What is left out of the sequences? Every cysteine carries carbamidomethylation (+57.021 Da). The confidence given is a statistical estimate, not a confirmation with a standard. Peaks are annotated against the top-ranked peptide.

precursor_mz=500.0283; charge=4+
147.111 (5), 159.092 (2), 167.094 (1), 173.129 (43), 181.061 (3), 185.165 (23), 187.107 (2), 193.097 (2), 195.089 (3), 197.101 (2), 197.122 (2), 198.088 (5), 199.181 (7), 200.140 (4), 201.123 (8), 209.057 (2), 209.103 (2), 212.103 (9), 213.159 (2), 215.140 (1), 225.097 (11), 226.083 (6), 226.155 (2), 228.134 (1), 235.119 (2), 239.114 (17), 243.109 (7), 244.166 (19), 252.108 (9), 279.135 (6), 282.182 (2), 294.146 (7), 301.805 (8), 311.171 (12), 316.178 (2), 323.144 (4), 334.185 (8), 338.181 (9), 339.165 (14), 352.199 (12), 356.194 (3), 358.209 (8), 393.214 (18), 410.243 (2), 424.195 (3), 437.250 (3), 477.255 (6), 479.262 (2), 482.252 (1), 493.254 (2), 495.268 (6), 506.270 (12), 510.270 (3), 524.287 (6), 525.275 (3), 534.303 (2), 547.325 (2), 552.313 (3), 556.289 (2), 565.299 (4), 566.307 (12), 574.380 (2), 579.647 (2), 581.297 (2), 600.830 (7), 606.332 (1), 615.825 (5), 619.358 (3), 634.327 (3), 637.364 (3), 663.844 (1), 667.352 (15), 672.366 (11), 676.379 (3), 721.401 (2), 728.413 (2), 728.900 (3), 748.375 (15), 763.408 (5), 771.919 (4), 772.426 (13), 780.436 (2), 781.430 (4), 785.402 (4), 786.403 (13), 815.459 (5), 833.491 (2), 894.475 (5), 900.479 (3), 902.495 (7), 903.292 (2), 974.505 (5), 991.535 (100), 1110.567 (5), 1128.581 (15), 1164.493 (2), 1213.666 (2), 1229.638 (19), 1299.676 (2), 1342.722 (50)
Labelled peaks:
147.111  y1 +K
244.166  y2 +P
358.209  y3 +N
495.268  y4 +H
566.307  y5 +A
667.352  y6 +T
334.185  y6 2+
780.436  y7 +I
894.475  y8 +N
991.535  y9 +P
1128.581  y10 +H
1229.638  y11 +T
1342.722  y12 +I
728.413  y13 2+ +I
771.919  y14 2+ +S
243.109  b2 +QN
356.194  b3 +L
552.313  b10 2+
226.155  y2-H2O
477.255  y4-H2O
763.408  y7-NH3
974.505  y9-NH3
1110.567  y10-H2O
556.289  y10-NH3 2+
225.097  b2-H2O
226.083  b2-NH3
338.181  b3-H2O
339.165  b3-NH3
437.250  b4-H2O
524.287  b5-H2O
525.275  b5-NH3
637.364  b6-H2O
600.830  b11-NH3 2+
173.129  internal SI-CO
185.165  internal LV-CO
187.107  internal VS
200.140  internal NL-CO
201.123  internal SI
209.103  internal AH
212.103  internal PN
213.159  internal LV
215.140  internal IT
228.134  internal NL
235.119  internal HP
239.114  internal TH
252.108  internal HN
323.144  internal AHN
352.199  internal ITH
424.195  internal TAHN
634.327  internal PNITAH
Likeliest peptide: QNLVSIITHPNITAHNPK
Probability correct: 99%
Calculated mass: 1996.0854 Da; Precursor mass error: -0.7 ppm; Bond coverage: 16 of 17; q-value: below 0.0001; Species: Sordaria macrospora; Precursor neutral mass: 1996.084 Da; Order taken from the database: Q1-N2

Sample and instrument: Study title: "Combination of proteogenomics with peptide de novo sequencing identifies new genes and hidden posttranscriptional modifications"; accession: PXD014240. The specimen is from Sordaria macrospora. Recorded for this sample: strain: R19027 (wild type); genotype: wild type; genome: PRJNA391581; material: mycelium; time: 7 days; medium: BMM liquid medium; method: trypsin digestion, pH 8. Digestion enzyme: trypsin.